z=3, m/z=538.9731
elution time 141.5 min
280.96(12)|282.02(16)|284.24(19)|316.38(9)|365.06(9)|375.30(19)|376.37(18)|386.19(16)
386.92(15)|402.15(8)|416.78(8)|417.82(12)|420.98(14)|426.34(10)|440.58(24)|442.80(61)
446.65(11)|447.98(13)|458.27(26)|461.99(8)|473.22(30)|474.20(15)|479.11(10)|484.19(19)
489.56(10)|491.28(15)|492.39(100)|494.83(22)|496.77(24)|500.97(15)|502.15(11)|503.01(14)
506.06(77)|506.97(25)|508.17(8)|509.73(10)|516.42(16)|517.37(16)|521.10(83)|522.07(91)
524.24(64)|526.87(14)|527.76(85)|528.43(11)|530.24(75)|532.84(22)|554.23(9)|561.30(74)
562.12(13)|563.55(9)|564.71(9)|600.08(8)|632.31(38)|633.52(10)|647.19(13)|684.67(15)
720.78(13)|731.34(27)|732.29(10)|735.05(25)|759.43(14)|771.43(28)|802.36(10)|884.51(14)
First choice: [+229.1629]-VIEEALVAWEAR
How sure: firm, 99%
Not ruled out: -
Mods: a TMT 6/10/11-plex tag on the N-terminus
Formula: C71[13C]4H120N17[15N]O21
Explained intensity: 32%
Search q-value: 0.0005
Taxon: Paratrimastix pyriformis
Ion assignments: 375.30 is y3 | 442.80 is b6^2 | 458.27 is y8^2 | 492.39 is b7^2 | 527.76 is b8^2 | 561.30 is y4 | 562.12 is y4 M+1 | 632.31 is y5 | 731.34 is y6 | 732.29 is y6 M+1 | 771.43 is b5 | 884.51 is b6

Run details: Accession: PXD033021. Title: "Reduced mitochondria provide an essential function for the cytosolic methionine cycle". Sample from Paratrimastix pyriformis. Conditions of this sample: material: cells; tmt channels: differential centrifugation subcellular fractions (LOPIT). The digestion used trypsin. The peptide ions were fragmented by CID; the mass spectrometer was Orbitrap Fusion. Fragment masses are of low resolution, good to about 0.5 m/z.